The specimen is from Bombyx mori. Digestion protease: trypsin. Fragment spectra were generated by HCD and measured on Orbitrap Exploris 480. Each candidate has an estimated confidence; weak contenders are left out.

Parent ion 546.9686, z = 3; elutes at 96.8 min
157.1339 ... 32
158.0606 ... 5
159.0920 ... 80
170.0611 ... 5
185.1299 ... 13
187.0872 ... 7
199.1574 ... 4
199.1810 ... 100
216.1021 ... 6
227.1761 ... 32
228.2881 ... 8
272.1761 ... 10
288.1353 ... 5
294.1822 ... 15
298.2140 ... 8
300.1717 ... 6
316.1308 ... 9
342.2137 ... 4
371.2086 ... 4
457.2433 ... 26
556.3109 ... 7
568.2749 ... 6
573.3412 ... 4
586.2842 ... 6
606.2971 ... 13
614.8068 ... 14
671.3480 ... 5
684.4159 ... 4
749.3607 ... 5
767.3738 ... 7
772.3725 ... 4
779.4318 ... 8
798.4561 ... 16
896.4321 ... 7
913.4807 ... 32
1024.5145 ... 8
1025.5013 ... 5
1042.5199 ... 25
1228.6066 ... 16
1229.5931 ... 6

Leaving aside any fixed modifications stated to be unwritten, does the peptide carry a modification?
Yes, the peptide has deamidation on N7.

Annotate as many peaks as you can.
a(2) = 199.1810, imm W = 159.0920, b(2) = 227.1761, y(7) = 913.4807, int IA-CO = 157.1339, y(3) = 457.2433, y(8) = 1042.5199, y(9) = 1228.6066, y(6) = 798.4561, y(2) = 294.1822, y(9)²⁺ = 614.8068, int IA = 185.1299, y(9)-NH3²⁺ = 606.2971, int LW-CO = 272.1761, int WE = 316.1308, b(3) = 298.2140, y(8)-H2O = 1024.5145, y(4) = 556.3109, int LW = 300.1717, y(10)²⁺ = 671.3480, y(8)-NH3 = 1025.5013, int WE-CO = 288.1353, y(5) = 684.4159, int ALW = 371.2086, int NKV = 342.2137

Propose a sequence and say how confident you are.
LIALWEN[Deamidated]NKVYFK (95%)

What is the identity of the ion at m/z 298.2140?
The m/z 298.2140 peak is b(3), meaning the first 3 residues (LIA), charge 1+.

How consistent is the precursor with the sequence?
Computed m/z 546.9679, giving +1.4 ppm error.

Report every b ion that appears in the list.
b2 and b3.

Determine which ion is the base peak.
m/z 199.1810 is assigned as a(2), that is, the first 2 residues (LI), charge 1+, minus CO.